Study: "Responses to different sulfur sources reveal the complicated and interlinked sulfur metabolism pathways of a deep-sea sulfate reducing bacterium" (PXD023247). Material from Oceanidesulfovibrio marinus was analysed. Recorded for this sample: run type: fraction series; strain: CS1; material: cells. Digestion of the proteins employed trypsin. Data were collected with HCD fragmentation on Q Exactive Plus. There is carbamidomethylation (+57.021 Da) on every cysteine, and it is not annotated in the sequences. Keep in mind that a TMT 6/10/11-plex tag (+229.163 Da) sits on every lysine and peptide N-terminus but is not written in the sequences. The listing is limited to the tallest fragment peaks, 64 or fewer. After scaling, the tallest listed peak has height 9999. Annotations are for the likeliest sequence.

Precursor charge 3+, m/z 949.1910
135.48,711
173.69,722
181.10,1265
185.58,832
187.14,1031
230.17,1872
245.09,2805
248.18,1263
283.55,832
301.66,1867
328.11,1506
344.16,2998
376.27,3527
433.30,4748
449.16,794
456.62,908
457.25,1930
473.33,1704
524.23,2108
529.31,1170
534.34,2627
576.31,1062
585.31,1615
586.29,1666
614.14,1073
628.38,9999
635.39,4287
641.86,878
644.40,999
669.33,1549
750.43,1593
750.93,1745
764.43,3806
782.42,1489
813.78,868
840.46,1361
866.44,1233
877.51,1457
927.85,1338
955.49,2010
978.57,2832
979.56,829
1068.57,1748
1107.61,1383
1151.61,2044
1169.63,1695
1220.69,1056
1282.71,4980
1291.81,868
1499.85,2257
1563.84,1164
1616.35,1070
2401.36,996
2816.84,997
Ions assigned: 230.17 [cleaved tag], 245.09 [int(PM[Oxidation])], 328.11 [int(PDD)], 344.16 [int(PM[Oxidation]V)], 376.27 [y1], 433.30 [y2], 457.25 [int(IPM[Oxidation]V)], 529.31 [b3], 534.34 [y3], 586.29 [int(PM[Oxidation]VLE)], 628.38 [b4], 635.39 [y4], 750.43 [y12-CH4SO^2], 750.93 [y12-CH4SO^2+i], 764.43 [y5], 782.42 [y12^2], 840.46 [b6], 877.51 [y6], 927.85 [p-CH4SO^3], 955.49 [b7], 978.57 [y7], 1068.57 [b8], 1107.61 [y8], 1151.61 [b9-H2O], 1169.63 [b9], 1220.69 [y9], 1282.71 [b10], 1499.85 [y12-CH4SO], 1563.84 [y12]
What it could be:
1. GELVPDDITIPM[Oxidation]VLETLETTGK, probability 0.99
Mods: oxidation on M12
Formula: C120[13C]8H215N25[15N]2O42S
Theoretical neutral mass: 2844.5448 Da
Mass error: +2.2 ppm
Backbone bonds with an ion: 16 of 21
Protein: Adenylate kinase (adk, A0A6P1ZIH6)
Protein positions: 56-77
Organism: Oceanidesulfovibrio marinus
Precursor neutral mass: 2844.551 Da